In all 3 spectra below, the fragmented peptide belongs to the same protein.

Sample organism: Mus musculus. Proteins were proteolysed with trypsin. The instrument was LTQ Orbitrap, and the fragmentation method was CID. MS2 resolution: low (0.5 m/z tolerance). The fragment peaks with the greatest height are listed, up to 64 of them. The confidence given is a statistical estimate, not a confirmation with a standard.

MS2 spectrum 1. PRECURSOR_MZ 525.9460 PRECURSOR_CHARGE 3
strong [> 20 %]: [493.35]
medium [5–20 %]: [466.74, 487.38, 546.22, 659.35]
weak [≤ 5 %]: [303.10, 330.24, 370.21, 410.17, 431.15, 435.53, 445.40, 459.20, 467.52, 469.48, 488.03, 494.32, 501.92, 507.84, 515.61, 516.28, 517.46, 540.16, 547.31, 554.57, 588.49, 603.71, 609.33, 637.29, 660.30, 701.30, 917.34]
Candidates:
1. KAAVVAS[Phospho]PLLDQQR: confident, 99%
Assignments:
330.24	y5^2+
410.17	b9-98^2+
459.20	b9^2+
466.74	b10-98^2+
493.35	prec-98^3+
515.61	b10^2+
546.22	y4
547.31	y4 13C
609.33	b7-98
659.35	y5
660.30	y5 13C
917.34	b9

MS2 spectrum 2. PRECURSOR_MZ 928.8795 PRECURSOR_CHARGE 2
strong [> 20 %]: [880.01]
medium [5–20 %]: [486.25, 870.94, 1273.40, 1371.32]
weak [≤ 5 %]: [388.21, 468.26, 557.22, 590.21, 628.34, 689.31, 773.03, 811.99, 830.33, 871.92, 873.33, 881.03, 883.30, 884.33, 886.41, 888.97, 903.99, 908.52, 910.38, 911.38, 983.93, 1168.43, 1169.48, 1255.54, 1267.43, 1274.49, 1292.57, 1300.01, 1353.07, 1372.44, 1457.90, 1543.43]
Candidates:
1. SKGDSDVS[Phospho]DEEAAPQNK: confident, 99%
Assignments:
388.21	b4
486.25	y4
590.21	b6
628.34	y6
689.31	b7
873.33	b9-98
880.01	prec-98^2+
886.41	y8
1168.43	y10
1169.48	y11-98
1267.43	y11
1273.40	b13-98
1274.49	b13-98 13C
1371.32	b13
1372.44	b13 13C

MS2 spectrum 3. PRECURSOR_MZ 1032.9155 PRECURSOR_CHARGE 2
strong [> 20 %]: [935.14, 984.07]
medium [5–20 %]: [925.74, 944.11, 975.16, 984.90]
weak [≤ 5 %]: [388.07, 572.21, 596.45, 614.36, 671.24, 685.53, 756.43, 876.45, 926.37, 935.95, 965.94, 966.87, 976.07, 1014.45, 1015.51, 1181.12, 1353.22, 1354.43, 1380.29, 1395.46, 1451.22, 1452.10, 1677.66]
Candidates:
1. SKGDS[Phospho]DVS[Phospho]DEEAAPQNKK: confident, 98%
Assignments:
388.07	b4
572.21	b6-98
614.36	y5
671.24	b7-98
756.43	y7
876.45	y16-98^2+
925.74	y16^2+
984.07	prec-98^2+
1014.45	y9
1015.51	y9 13C
1380.29	b12
1451.22	b13
1452.10	b13 13C

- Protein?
  Zinc finger CCCH domain-containing protein 13 (Zc3h13, E9Q784).